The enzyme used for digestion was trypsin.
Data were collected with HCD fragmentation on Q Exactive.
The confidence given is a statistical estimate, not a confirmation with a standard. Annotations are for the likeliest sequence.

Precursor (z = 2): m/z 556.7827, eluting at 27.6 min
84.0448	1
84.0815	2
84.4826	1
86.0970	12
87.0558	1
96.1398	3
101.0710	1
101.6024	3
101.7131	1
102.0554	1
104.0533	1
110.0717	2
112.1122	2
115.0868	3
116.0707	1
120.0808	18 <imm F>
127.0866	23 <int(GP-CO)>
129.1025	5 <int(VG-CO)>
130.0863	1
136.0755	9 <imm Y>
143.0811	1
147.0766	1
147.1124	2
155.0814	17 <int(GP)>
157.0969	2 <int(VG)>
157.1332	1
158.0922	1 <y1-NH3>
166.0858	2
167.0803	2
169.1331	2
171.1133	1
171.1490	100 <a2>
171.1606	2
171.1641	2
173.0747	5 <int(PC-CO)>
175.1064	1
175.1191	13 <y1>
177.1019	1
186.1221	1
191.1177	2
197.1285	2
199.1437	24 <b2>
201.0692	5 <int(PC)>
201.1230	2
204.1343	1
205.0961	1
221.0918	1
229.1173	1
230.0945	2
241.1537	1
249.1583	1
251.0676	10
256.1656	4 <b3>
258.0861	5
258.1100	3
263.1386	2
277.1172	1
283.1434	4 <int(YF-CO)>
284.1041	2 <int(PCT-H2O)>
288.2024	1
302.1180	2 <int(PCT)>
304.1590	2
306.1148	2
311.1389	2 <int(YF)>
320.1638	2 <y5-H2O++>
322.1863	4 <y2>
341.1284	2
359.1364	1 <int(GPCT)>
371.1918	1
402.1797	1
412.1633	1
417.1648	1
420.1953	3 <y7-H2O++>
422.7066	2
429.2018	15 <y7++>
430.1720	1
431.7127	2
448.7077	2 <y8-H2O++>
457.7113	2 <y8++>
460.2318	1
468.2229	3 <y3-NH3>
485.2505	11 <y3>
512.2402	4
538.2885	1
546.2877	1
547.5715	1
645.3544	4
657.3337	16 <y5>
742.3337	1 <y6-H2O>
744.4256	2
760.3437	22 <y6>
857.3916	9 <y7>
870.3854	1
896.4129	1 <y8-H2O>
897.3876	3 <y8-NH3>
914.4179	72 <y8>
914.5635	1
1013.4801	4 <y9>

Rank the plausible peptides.
VVGPCTAYFR (confidence 99%)

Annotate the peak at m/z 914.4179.
You are looking at y8 at m/z 914.4179, which corresponds to the last 8 residues (GPCTAYFR), charge 1+.

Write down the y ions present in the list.
y1, y2, y3, y5, y6, y7, y8 and y9.

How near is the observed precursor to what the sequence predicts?
Using the theoretical m/z of 556.7815, one obtains an error of +2.2 ppm.